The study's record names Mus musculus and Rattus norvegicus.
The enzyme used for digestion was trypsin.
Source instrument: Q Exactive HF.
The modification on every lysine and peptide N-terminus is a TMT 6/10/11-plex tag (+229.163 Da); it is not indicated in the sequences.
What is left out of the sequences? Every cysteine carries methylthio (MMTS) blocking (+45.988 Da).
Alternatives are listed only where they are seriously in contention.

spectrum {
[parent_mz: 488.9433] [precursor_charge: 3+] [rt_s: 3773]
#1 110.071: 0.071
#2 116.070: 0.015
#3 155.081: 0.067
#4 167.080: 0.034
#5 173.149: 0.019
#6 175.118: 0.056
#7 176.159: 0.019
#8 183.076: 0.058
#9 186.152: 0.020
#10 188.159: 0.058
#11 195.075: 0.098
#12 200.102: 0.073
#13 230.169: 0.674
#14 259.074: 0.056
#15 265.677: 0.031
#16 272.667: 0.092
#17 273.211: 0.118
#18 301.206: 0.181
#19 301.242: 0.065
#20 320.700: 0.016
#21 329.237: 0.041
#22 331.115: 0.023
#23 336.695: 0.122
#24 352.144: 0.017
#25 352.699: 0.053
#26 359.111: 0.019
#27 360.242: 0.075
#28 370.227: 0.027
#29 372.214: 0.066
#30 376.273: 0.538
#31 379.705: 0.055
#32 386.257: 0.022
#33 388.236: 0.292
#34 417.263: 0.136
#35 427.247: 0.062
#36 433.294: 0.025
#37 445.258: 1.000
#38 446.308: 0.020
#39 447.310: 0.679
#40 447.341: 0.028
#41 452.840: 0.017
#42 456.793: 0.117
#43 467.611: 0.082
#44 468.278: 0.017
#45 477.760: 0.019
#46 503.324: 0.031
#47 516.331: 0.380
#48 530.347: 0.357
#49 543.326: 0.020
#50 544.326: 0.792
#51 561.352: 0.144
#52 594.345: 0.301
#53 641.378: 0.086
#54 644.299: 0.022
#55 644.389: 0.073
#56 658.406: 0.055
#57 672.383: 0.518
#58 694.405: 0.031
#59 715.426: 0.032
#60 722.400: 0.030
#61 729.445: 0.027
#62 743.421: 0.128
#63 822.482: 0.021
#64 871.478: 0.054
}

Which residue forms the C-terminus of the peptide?
K, that is, lysine.

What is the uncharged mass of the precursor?
In daltons, 1463.808, from (m/z − 1.00728) × 3.

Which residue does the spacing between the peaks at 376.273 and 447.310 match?
A residue mass of 71.037, that of alanine (A), matches the observed gap of 71.037.

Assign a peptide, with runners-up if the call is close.
ASGVQAQM[Oxidation]AK
Estimated confidence: 99%
Also possible: none found

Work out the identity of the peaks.
y1+: 376.273
y2+: 447.310
y3+: 594.345
y4+: 722.400
b1+: 301.206
b2+: 388.236
b3+: 445.258
b4+: 544.326
b5+: 672.383
b6+: 743.421
b7+: 871.478
y3-CH4SO+: 530.347
y4-CH4SO+: 658.406
y5-CH4SO+: 729.445
b2-H2O+: 370.227
b3-H2O+: 427.247
a1+: 273.211
a2+: 360.242
a3+: 417.263
a4+: 516.331
a5+: 644.389
a6+: 715.426
p-CH4SO+++: 467.611
int(QA): 200.102
whole tag: 230.169

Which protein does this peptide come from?
RNA-binding motif, single-stranded-interacting protein 2 (Rbms2, Q8VC70, Mus musculus), residues 121 to 130; the same sequence is also encoded elsewhere (other genes: 2).

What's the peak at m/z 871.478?
mz=871.478; ion=b7+; description=the first 7 residues (ASGVQAQ), charge 1+

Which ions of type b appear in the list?
b1, b2, b3, b4, b5, b6 and b7.

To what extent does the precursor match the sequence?
The theoretical value, m/z 488.9463, yields a relative error of -6.2 ppm.